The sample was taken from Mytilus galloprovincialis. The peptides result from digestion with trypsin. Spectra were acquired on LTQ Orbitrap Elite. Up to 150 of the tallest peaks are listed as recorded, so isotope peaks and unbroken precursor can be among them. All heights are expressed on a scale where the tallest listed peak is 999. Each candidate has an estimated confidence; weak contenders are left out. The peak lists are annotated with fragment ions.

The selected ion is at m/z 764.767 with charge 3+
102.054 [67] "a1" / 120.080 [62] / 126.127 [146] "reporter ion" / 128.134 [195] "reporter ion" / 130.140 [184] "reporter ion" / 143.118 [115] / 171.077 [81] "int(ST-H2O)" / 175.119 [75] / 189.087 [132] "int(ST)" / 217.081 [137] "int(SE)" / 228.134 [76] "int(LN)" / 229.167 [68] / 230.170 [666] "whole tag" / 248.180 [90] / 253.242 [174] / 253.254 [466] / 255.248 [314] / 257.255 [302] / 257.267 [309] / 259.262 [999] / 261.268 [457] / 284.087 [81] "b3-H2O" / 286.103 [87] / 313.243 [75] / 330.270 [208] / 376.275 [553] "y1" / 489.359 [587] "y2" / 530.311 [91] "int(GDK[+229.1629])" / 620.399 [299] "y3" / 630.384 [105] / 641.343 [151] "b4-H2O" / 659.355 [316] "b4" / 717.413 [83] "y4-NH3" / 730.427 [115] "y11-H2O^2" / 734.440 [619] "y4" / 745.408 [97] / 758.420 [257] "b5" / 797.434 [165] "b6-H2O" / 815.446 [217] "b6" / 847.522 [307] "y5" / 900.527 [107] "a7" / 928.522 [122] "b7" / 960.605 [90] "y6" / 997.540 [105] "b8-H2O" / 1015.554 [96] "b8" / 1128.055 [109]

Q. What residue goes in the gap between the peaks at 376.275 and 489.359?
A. The match is leucine or isoleucine (L/I): gap 113.084, residue mass 113.084.

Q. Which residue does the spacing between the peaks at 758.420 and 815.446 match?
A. A difference of 57.026 is observed; it matches glycine (G), residue mass 57.021.

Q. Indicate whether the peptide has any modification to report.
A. Yes. Present: a TMT 6/10/11-plex tag on K4 and a TMT 6/10/11-plex tag on K17.

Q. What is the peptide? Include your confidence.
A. EGDK[+229.1629]VGLSESTLLNMLK[+229.1629] 99%

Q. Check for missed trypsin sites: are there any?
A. 1, located after K4.

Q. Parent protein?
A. 60S acidic ribosomal protein P0 (p0, B6ZCB2), residues 163 to 179 (shared; other genes: 1).

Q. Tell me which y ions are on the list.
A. y1, y2, y3, y4, y5 and y6.